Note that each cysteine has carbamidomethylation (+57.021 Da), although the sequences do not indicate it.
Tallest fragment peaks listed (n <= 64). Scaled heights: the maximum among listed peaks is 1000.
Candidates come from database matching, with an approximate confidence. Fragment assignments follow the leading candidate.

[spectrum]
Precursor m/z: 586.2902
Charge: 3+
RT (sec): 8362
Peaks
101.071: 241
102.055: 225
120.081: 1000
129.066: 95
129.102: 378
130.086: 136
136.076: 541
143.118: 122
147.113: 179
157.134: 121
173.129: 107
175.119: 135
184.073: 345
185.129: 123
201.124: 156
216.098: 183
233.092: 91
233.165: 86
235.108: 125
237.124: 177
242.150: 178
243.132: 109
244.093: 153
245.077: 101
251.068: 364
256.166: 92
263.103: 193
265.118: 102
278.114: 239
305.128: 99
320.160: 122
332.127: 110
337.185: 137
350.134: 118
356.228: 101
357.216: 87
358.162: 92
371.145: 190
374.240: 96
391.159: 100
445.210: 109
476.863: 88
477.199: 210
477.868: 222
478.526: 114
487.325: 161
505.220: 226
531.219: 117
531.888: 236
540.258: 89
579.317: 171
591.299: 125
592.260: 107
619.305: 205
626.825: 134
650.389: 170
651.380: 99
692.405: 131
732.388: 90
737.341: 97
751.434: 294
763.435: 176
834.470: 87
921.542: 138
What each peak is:
| m/z | ion |
|---|---|
| 175.119 | y1 |
| 540.258 | y4 |
| 591.299 | y10(2+) |
| 626.825 | y11(2+) |
| 245.077 | b2 |
| 505.220 | b4 |
| 305.128 | y2-NH3 |
| 102.055 | immonium E |
| 120.081 | immonium F |
Candidate: N[Deamidated]EFLAAVDKLDFAM[Oxidation]R
Est. probability: 40%
Alternative assignments: anything else - 60%
Precursor neutral mass: 1755.849 Da

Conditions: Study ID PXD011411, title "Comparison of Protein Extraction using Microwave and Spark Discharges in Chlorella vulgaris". Sampled organism(s): Chlorella vulgaris. The study compares protein extraction from the green alga Chlorella vulgaris by classical microwave treatment and by a self-developed spark discharge (plasma), and looks at protein modifications to judge which method is gentler. Proteins were recovered from the supernatant and the pellet, processed either directly after treatment or after 2 h incubation on ice. The proteins had been digested by trypsin. Acquired on Q Exactive with HCD.